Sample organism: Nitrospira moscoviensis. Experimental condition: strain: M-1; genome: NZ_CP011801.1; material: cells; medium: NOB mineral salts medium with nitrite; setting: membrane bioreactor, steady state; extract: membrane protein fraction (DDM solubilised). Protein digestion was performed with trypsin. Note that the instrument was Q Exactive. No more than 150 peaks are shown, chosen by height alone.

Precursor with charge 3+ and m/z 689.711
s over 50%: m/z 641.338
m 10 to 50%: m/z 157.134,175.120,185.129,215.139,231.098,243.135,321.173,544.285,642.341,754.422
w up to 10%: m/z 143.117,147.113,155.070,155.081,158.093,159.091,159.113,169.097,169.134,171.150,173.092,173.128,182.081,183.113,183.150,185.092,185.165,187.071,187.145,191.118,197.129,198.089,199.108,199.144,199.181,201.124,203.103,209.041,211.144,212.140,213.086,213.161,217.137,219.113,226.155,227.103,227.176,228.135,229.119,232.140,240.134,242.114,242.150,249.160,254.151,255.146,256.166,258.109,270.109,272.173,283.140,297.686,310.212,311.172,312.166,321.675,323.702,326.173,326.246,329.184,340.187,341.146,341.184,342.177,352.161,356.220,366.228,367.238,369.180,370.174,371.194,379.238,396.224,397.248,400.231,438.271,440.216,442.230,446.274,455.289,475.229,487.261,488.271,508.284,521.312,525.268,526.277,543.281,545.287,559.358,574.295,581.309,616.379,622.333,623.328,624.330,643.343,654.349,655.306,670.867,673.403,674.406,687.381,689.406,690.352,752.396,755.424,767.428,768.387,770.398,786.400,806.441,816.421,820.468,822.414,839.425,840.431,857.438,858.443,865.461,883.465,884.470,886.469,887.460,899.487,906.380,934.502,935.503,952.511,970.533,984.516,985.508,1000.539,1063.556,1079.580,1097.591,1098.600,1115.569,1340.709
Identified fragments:
ion	m/z
y1	175.120
y2	272.173
y4	400.231
y5	487.261
y6	544.285
y7	641.338
y7++	321.173
y8	754.422
y9	883.465
y10	984.516
y11	1097.591
b2	185.129
b3	256.166
b5	442.230
b6	543.281
b9	857.438
y1-NH3	158.093
y2-NH3	255.146
y6-H2O	526.277
y7-H2O	623.328
y7-H2O++	312.166
y9-H2O	865.461
y11-H2O	1079.580
b6-H2O	525.268
b7-H2O	624.330
b8-H2O	752.396
b9-H2O	839.425
b10-H2O	952.511
a2	157.134
int(PG)	155.081
int(AP)	169.097
int(TV-CO)	173.128
int(TV-H2O)	183.113
int(LP-CO)	183.150
int(GE)	187.071
int(LT-CO)	187.145
int(LT-H2O)	197.129
int(LL-CO)	199.181
int(TV)	201.124
int(ET-CO)	203.103
int(LP)	211.144
int(ET-H2O)	213.086
int(LT)	215.139
int(LL)	227.176
int(VQ)	228.135
int(ET)	231.098
int(PGS)	242.114
int(LAG)	242.150
int(EL)	243.135
int(AGE)	258.109
int(TVQ-H2O)	311.172
int(TVQ)	329.184
int(ELP)	340.187
int(PGSGA)	370.174
int(LAGE)	371.194
y7++ isotope	321.675
y6 isotope	545.287
y7 isotope	642.341
y7 2nd isotope	643.343
y8 isotope	755.424
b9-H2O isotope	840.431
b9 isotope	858.443
y9 isotope	884.470
y11 isotope	1098.600
Rank 1: ALAGETVQSLLTELPGSGAPR
Confidence: 0.99
Mods: none
Molecular formula: C89H151N25O31
Intensity explained: 65%
Backbone bonds with an ion: 15 of 20
Observed mass: 2066.111 Da
Residues the ladder does not order: A1-L2, G4-E5, V7-S9, G18-A19